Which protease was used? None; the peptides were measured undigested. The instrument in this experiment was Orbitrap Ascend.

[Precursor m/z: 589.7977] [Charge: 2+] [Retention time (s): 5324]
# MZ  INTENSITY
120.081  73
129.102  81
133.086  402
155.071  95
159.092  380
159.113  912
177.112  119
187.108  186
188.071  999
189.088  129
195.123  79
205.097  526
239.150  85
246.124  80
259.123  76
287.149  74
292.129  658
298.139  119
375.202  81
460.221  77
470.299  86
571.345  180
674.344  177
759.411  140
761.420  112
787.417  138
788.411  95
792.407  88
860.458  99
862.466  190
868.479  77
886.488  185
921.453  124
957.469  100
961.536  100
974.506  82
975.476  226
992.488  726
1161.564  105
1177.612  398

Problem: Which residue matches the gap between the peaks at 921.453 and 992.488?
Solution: Between the peaks lies a gap of 71.035, matching alanine (A), for which the residue mass is 71.037.

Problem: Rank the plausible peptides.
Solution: SVAEKMLTNW, 99%

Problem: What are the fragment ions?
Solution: 159.11 (a2), 992.49 (y8), 205.10 (y1), 159.09 (immonium W), 187.11 (b2), 759.41 (b7), 921.45 (y7), 957.47 (b9-NH3), 860.46 (b8), 792.41 (y6), 974.51 (b9), 460.22 (internal-AEKM)
Apparently also in the isolation window: DTVTKELVSW, charge 2, m/z 589.31; its peaks: 292.13 (y2), 761.42 (y6), 787.42 (b7), 862.47 (y7), 886.49 (b8), 961.54 (y8)